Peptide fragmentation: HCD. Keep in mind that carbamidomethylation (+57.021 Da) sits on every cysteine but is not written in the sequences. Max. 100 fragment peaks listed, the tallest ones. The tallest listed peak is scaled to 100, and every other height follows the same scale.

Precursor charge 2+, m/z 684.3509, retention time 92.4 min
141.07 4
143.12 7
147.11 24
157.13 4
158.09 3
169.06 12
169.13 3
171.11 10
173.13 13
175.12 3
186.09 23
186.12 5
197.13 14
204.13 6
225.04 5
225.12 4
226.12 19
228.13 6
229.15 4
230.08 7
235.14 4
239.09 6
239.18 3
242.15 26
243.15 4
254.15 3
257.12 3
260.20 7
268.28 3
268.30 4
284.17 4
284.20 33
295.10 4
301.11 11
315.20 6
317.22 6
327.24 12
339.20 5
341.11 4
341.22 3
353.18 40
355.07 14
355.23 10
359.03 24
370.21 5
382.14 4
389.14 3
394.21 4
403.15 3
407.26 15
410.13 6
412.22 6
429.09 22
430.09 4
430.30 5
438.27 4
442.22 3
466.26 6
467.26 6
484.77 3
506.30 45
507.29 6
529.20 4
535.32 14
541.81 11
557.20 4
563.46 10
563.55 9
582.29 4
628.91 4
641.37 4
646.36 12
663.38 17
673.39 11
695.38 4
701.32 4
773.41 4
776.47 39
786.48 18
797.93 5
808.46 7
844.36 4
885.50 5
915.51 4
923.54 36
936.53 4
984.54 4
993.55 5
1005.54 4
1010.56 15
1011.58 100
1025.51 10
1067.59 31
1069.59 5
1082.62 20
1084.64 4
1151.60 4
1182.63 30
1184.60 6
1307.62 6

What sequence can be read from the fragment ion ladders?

The precursor m/z of 684.3509 at charge 2+ translates to a neutral mass of 1366.687 Da.

From the C-terminus, the y series, with water plus one proton (19.018) as its origin:
y1 147.11: +128.09 = K
y2 260.20: +113.09 = L/I
y3 407.26: +147.06 = F
y4 535.32: +128.06 = Q
y5 663.38: +128.06 = Q
y6 776.47: +113.09 = L/I
y7 923.54: +147.07 = F
y8 1010.56: +87.02 = S
y9 1067.59: +57.03 = G
y10 1182.63: +115.04 = D
The last y ion falls 185.06 short of MH+, which corresponds to possibly A + N, or G + Q (order not shown)

b series, N-terminal end first, starting from the mass of a proton (1.007):
b2 186.09: +185.08 = possibly A + N, or G + Q (order not shown)
b3 301.11: +115.02 = D

The steps fix [gap 185.08]DGSFLQQFLK, where a mass stands for residues that they leave open. L stands for leucine or isoleucine, which have the same mass.

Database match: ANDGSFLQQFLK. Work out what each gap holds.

185.08: AN, 185.080 by calculation
The whole peptide comes to 1366.688 Da, against 1366.687 measured.

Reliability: 0.99
Peak labels: y1 at 147.11, y2 at 260.20, y3 at 407.26, y4 at 535.32, y5 at 663.38, y6 at 776.47, y7 at 923.54, y8 at 1010.56, y9 at 1067.59, y10 at 1182.63, b2 at 186.09, b3 at 301.11, y5-NH3 at 646.36, y8-NH3 at 993.55, b2-NH3 at 169.06, b4-NH3 at 341.11, a2 at 158.09, internal LQQ at 370.21